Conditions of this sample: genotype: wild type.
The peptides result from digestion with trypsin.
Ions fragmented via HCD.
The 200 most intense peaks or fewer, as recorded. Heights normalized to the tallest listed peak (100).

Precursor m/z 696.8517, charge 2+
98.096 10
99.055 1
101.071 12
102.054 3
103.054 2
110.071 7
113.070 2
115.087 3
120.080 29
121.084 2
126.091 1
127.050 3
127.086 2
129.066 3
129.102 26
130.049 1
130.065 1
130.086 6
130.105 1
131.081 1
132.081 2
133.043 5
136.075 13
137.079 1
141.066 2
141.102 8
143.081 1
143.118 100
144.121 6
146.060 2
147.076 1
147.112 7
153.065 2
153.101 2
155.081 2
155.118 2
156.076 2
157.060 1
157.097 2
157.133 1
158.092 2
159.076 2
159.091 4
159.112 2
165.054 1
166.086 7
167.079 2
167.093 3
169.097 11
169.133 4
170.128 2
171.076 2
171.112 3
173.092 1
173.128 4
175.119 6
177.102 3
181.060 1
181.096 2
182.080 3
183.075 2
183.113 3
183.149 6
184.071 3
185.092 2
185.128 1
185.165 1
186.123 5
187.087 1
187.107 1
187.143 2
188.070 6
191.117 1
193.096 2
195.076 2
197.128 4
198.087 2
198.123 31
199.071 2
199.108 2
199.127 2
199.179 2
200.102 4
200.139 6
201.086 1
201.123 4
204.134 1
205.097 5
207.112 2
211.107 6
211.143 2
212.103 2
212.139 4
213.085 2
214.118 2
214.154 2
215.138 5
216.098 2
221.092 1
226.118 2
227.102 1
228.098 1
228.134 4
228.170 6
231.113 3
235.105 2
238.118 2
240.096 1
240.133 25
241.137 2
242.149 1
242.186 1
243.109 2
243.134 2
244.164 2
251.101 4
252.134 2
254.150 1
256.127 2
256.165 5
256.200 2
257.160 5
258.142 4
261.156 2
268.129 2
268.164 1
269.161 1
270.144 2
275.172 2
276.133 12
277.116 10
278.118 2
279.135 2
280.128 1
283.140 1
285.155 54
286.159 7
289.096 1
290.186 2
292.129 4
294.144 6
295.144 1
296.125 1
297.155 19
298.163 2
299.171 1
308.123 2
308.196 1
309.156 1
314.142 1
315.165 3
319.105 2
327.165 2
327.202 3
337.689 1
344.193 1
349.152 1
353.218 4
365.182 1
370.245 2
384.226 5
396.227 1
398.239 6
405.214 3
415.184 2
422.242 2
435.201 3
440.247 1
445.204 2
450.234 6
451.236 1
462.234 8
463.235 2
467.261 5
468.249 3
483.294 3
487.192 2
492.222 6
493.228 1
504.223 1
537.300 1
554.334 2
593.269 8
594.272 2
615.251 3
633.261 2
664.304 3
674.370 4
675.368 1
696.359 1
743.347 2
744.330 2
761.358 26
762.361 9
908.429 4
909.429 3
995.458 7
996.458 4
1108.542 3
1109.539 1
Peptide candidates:
1. [+57.0215]-LNISFPATGC[+57.0215]QK: 85%
2. something unlisted: 15%
Matched intensity: 54%
Observed mass: 1391.689 Da
Peak assignments: 101.07 immonium Q; 120.08 immonium F; 121.08 immonium F isotope; 129.10 y1-H2O; 130.09 y1-NH3; 131.08 internal TG-CO; 133.04 immonium C(cam); 141.07 internal TG-H2O; 141.10 internal PA-CO; 143.12 a1; 144.12 a1 isotope; 147.11 y1; 155.08 internal AT-H2O; 159.08 internal TG; 169.10 internal PA; 171.11 b1; 173.09 internal AT; 173.13 internal IS-CO; 183.11 internal IS-H2O; 200.14 internal NI-CO; 201.12 internal IS; 207.11 internal SF-CO; 228.13 internal NI; 235.11 internal SF; 252.13 internal PAT-H2O; 257.16 a2; 258.14 y2-NH3; 268.13 b2-NH3; 270.14 internal PAT; 275.17 y2; 285.16 b2; 286.16 b2 isotope; 289.10 internal C[+57.0215]Q; 297.16 internal NIS-H2O; 315.17 internal NIS; 319.11 internal TGC[+57.0215]; 327.17 internal PATG; 370.25 a3; 398.24 b3; 435.20 y3; 462.23 internal NISF; 463.24 internal NISF isotope; 467.26 b4-H2O; 468.25 b4-NH3; 487.19 internal PATGC[+57.0215]; 492.22 y4; 493.23 y4 isotope; 593.27 y5; 594.27 y5 isotope; 615.25 internal PATGC[+57.0215]Q; 664.30 y6; 743.35 y7-H2O; 744.33 y7-NH3; 761.36 y7; 762.36 y7 isotope; 908.43 y8; 909.43 y8 isotope; 995.46 y9; 996.46 y9 isotope; 1108.54 y10; 1109.54 y10 isotope